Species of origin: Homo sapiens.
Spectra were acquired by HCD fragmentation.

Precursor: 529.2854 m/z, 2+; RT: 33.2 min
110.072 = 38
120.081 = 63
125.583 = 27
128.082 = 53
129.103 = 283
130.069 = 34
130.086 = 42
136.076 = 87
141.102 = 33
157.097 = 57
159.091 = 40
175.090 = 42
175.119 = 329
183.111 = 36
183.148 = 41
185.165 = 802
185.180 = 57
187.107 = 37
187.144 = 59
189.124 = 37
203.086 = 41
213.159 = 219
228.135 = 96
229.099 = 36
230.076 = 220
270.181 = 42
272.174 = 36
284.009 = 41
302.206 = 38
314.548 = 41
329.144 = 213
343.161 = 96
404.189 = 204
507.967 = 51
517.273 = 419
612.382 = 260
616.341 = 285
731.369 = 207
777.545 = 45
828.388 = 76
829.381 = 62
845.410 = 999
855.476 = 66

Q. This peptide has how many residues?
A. Its length is 9 residues.

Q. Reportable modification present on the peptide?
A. None to report.

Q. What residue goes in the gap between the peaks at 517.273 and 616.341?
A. Gap 99.068: valine (V), residue mass 99.068.

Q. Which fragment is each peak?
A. 175.119 = y1 +R | 404.189 = y3 +ND | 517.273 = y4 +I | 616.341 = y5 +V | 731.369 = y6 +D | 845.410 = y7 +N | 213.159 = b2 +VI | 828.388 = y7-NH3 | 185.165 = a2 | 228.135 = int IN | 230.076 = int ND | 329.144 = int NDV | 343.161 = int IND

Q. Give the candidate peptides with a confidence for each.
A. VINDVINDR, confident

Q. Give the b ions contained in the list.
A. b2.

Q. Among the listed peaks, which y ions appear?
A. y1, y3, y4, y5, y6 and y7.

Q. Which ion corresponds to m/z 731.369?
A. The ion y6 accounts for m/z 731.369: the last 6 residues (DVINDR), charge 1+.

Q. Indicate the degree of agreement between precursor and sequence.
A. Taking 529.2855 as the calculated m/z, the error equals -0.1 ppm.